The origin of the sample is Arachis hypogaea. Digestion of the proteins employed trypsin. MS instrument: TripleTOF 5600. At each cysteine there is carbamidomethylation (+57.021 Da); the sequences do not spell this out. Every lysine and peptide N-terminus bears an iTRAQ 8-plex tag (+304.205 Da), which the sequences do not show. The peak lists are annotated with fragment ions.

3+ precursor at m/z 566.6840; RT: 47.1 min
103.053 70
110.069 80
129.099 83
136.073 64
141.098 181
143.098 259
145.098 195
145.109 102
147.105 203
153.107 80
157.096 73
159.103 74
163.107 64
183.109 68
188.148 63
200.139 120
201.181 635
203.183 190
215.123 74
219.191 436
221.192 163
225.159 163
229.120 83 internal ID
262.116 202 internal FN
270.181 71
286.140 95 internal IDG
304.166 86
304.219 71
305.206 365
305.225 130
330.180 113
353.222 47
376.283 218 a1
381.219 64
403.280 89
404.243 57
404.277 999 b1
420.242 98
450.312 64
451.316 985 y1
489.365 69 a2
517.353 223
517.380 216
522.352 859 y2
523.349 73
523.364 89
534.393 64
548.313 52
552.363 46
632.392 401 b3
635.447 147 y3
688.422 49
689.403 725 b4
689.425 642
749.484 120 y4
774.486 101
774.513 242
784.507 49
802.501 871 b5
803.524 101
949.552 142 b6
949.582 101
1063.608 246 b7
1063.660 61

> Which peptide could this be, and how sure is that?
#1 VIDGLFNLAK (prob. 99%)

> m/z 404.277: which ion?
m/z 404.277 is b1: the first residue (V), charge 1+.

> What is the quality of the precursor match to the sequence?
Theory gives m/z 566.6852; the error is then -2.1 ppm.